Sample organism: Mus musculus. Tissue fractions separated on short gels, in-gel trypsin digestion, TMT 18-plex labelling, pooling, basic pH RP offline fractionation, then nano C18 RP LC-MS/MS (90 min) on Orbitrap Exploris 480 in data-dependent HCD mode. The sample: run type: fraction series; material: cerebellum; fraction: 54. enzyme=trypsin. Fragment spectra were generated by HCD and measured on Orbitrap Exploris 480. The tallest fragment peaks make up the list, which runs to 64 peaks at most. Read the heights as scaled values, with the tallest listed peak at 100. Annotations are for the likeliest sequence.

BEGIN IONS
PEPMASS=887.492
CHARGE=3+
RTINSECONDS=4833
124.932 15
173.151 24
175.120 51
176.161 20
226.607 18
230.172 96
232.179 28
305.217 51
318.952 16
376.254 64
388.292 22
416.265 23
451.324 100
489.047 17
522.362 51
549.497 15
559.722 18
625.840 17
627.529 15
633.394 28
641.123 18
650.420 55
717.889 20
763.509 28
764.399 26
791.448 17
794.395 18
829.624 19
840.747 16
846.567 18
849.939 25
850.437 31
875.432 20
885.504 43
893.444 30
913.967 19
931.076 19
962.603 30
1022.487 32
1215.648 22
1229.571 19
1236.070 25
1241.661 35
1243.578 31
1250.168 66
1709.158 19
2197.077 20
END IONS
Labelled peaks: 451.324 -> y1, 522.362 -> y2, 650.420 -> y3, 763.509 -> y4, 962.603 -> y6, 376.254 -> b1, 764.399 -> b4, 893.444 -> b5, 1022.487 -> b6, 849.939 -> b9^2, 913.967 -> b10^2, 633.394 -> y3-17, 875.432 -> b5-18, 305.217 -> cleaved tag, 850.437 -> b9^2 isotope
Rank 1: (tmtpro)-AMQEEEEK(tmtpro)DQALQAK(tmtpro)
How sure: high, 99%
PTMs: a TMTpro tag on the N-terminus, a TMTpro tag on K8 and a TMTpro tag on K15 | Formula: C95[13C]21H193N23[15N]6O38S | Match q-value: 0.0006 | Protein match: Probable splicing factor YJU2B (Yju2b, Q9D516) | Species: Mus musculus | Precursor neutral mass: 2659.454 Da | Residues the ladder does not order: M2-E4, E7-D9